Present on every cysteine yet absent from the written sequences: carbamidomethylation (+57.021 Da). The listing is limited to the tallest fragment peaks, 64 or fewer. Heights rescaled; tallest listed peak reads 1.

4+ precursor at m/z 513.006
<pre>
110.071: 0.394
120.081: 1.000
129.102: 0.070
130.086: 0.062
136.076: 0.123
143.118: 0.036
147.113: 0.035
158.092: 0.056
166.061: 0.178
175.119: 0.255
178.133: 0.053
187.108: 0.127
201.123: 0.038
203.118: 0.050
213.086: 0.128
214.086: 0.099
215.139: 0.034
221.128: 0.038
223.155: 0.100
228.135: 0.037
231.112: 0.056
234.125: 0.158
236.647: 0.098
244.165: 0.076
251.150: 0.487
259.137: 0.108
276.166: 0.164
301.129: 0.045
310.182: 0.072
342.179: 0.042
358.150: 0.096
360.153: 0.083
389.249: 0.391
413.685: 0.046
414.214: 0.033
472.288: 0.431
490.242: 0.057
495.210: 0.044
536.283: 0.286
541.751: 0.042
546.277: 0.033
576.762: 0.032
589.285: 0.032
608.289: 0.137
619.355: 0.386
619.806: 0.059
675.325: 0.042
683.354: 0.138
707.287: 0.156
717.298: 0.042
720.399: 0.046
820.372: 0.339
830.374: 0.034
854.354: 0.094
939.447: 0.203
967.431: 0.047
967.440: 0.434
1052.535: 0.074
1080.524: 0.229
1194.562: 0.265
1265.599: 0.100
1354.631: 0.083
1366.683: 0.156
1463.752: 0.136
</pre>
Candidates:
- LHYGHPDFLNSIFMTTR | 99%
Intensity explained: 55% | Residues the ladder does not order: L1-H2, G4-H5, P6-D7, S11-T15
What each peak is: 110.071 immonium H | 120.081 immonium F | 136.076 immonium Y | 158.092 y1-NH3 | 175.119 y1 | 201.123 int. SI | 213.086 int. PD | 223.155 a2 | 228.135 int. LN | 251.150 b2 | 259.137 y2-NH3 | 276.166 y2 | 301.129 int. HY | 358.150 int. HYG | 360.153 int. PDF | 414.214 b3 | 490.242 y4-H2O | 495.210 int. HYGH | 608.289 b5 | 820.372 b7 | 939.447 a8 | 967.440 b8 | 1052.535 a9 | 1080.524 b9 | 1194.562 b10

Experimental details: Origin (species): Saccharomycopsis capsularis. Sample conditions: strain: NRRL Y-17639; genotype: tRNA-Leu(CAG) deletion; material: cells; treatment: sporulation condition; medium: YM agar; time: 24 days at 25 °C. The protein sample was treated with trypsin for digestion. The peptides were measured on Q Exactive. Fragments with a clear isotope pattern were recalculated as singly charged ions.